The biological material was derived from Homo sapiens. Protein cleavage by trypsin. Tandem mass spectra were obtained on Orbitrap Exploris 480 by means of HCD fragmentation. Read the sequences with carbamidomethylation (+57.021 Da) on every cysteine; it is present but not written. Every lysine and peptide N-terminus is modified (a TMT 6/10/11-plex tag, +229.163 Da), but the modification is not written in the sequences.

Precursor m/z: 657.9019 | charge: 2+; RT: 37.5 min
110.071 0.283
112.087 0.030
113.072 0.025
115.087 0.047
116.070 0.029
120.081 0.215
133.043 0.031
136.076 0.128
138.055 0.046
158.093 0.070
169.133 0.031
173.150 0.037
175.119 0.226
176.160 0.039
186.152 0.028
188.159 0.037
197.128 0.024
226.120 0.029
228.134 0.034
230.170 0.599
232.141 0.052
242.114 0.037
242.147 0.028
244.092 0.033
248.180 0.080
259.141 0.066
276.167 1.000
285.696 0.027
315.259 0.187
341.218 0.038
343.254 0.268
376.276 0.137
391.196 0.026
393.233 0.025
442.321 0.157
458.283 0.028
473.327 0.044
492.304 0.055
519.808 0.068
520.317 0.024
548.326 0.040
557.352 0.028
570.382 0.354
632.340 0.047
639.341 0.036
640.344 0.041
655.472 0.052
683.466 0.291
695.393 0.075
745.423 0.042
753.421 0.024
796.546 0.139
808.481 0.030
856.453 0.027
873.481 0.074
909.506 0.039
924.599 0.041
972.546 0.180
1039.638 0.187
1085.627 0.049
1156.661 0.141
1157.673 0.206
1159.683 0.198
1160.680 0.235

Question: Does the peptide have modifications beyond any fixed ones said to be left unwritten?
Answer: No.

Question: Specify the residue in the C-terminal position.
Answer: Residue: arginine (R).

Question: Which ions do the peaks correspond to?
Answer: {"175.119": "y1", "276.167": "y2", "391.196": "y3", "632.340": "y5", "745.423": "y6", "873.481": "y7", "972.546": "y8", "343.254": "b1", "442.321": "b2", "570.382": "b3", "683.466": "b4", "796.546": "b5", "924.599": "b6", "1039.638": "b7", "158.093": "y1-17", "259.141": "y2-17", "856.453": "y7-17", "315.259": "a1", "655.472": "a4", "228.134": "internal VQ", "244.092": "internal QD", "341.218": "internal VQL", "112.087": "immonium R-17", "230.170": "cleaved tag"}

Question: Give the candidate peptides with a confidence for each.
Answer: IVQLIQDTR (prob. 99%)

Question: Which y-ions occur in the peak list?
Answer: y1, y2, y3, y5, y6, y7 and y8.

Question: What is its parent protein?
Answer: Carboxypeptidase N catalytic chain (CPN1, P15169), residues 114 to 122.